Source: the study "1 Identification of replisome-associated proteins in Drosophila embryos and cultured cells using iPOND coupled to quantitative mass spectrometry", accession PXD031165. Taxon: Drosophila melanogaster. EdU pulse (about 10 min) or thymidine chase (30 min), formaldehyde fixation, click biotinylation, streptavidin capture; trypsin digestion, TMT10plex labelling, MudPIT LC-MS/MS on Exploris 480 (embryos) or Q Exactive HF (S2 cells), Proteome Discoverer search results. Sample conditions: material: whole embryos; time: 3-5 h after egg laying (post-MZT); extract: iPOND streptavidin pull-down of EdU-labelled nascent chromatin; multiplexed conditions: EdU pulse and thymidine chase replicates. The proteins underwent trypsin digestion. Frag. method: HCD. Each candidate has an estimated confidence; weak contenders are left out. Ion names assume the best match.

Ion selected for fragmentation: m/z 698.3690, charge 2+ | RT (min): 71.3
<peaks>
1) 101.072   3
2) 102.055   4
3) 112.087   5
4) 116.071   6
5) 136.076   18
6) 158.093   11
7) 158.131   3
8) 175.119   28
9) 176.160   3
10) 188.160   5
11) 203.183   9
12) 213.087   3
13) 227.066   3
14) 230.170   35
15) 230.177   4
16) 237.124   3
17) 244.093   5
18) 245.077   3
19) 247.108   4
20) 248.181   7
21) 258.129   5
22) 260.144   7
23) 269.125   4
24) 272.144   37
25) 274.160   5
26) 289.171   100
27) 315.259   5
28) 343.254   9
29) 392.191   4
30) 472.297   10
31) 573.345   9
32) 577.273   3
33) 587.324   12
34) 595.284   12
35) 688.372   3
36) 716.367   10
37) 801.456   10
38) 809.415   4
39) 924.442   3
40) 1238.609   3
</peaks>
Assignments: {"imm(Q)": 101.072, "imm(E)": 102.055, "imm(R-17)": 112.087, "imm(Y)": 136.076, "y1-17": 158.093, "y1": 175.119, "cleaved tag": 230.170, "a1": 315.259, "b1": 343.254, "b2": 472.297, "b3": 573.345, "y4-18": 577.273, "y4": 595.284, "b5": 801.456, "y7": 924.442}
Sequences that fit:
* (tmt)-LETIDQYER (0.99)
Calculated monoisotopic mass: 1394.7244 Da | Share of listed intensity explained: 39% | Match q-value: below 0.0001 | Precursor neutral mass: 1394.723 Da